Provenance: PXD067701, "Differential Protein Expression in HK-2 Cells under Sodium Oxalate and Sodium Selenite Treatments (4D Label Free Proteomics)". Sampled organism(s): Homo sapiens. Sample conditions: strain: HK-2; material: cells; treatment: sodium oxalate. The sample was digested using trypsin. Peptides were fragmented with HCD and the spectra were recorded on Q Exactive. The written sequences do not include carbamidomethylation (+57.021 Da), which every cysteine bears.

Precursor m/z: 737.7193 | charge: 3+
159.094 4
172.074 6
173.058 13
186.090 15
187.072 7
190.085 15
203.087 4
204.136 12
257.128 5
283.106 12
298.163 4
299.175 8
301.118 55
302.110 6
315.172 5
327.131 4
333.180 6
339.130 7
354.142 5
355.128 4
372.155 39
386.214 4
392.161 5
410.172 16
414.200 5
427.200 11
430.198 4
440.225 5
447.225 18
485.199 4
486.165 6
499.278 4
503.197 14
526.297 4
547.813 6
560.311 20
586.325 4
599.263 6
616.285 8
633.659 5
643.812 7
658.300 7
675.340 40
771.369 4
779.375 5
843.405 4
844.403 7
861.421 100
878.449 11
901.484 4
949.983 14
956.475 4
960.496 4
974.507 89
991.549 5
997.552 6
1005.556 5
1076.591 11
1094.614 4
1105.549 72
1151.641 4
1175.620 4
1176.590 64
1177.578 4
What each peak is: no ion series assigned
Potential peptides: none found
Measured neutral mass: 2210.136 Da